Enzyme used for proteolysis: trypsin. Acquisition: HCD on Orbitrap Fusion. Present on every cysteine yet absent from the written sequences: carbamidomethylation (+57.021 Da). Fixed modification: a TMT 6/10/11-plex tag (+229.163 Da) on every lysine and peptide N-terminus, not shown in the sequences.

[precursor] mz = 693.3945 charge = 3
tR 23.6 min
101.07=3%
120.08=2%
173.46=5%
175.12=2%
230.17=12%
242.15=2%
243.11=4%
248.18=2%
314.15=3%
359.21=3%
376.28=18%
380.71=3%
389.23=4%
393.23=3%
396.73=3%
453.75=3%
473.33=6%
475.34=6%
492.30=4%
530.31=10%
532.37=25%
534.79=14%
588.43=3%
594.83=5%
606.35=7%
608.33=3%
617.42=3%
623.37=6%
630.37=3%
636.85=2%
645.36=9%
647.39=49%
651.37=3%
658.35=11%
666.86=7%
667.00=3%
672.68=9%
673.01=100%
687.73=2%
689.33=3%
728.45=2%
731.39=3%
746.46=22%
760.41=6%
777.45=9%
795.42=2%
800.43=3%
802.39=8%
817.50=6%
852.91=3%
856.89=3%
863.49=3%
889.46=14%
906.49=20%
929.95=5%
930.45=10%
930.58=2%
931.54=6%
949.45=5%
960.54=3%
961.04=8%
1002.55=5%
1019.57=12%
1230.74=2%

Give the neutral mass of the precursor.
The neutral mass is 2077.162 Da, from (m/z − 1.00728) × 3.

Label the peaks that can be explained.
376.28: y1 +K, 617.42: y4 +GAL, 777.45: y5 +C, 389.23: y5(2+), 1019.57: y7 +EL, 359.21: b1 +E, 530.31: b5(2+), 594.83: b6(2+) +E, 651.37: b7(2+) +L, 731.39: b8(2+) +C, 795.42: b10(2+) +GA, 380.71: y5-NH3(2+), 1002.55: y7-NH3, 608.33: y9-H2O(2+), 230.17: tag ion

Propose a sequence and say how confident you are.
EEKVDELCGALK, probability 99%

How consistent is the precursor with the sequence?
Calculated m/z 693.3972 implies an error of -3.9 ppm.